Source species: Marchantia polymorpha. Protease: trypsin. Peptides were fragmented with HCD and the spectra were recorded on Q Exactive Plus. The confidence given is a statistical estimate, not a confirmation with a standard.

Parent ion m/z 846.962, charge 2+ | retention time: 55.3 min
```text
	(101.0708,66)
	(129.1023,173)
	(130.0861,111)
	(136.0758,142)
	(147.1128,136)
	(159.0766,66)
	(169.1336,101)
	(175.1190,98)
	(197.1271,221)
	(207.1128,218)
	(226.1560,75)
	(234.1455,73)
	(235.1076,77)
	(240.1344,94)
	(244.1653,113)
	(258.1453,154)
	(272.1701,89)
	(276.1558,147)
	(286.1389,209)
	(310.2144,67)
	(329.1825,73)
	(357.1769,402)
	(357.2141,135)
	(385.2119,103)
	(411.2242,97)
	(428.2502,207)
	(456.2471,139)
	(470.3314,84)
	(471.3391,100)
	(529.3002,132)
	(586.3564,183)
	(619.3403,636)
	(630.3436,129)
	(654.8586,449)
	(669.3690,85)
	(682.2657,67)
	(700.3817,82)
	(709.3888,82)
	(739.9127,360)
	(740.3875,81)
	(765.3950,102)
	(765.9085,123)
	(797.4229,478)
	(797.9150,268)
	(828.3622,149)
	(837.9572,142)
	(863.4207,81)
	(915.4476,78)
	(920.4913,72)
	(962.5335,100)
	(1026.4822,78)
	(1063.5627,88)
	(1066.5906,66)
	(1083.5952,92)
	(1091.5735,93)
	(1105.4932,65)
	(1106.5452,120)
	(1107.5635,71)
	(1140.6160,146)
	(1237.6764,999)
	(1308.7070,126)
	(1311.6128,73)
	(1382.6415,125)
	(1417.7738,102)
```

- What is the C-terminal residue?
  K, lysine.

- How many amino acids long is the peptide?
  Residue count: 17.

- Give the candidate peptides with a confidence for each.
  VN(deam)GIAPGPIKDTPGVEK
Confidence: confident

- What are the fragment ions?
  129.1023 -> y1-18; 130.0861 -> y1-17; 147.1128 -> y1; 258.1453 -> y2-18; 276.1558 -> y2; 286.1389 -> N(deam)GI internal; 357.1769 -> N(deam)GIA internal; 357.2141 -> y3-18; 385.2119 -> b4; 428.2502 -> a5; 456.2471 -> b5; 529.3002 -> y5; 619.3403 -> y12^2+; 630.3436 -> y6; 654.8586 -> y13^2+; 700.3817 -> b15-18^2+; 709.3888 -> b15^2+; 739.9127 -> y15^2+; 765.3950 -> b16-17^2+; 797.4229 -> y16^2+; 837.9572 -> prec-18^2+; 1063.5627 -> b11; 1066.5906 -> y10-17; 1083.5952 -> y10; 1140.6160 -> y11; 1237.6764 -> y12; 1308.7070 -> y13; 1417.7738 -> b15

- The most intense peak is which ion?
  The peak at m/z 1237.6764 is y12: the last 12 residues (PGPIKDTPGVEK), charge 1+.

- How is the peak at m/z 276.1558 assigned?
  For m/z 276.1558, the assignment is y2: the last 2 residues (EK), charge 1+.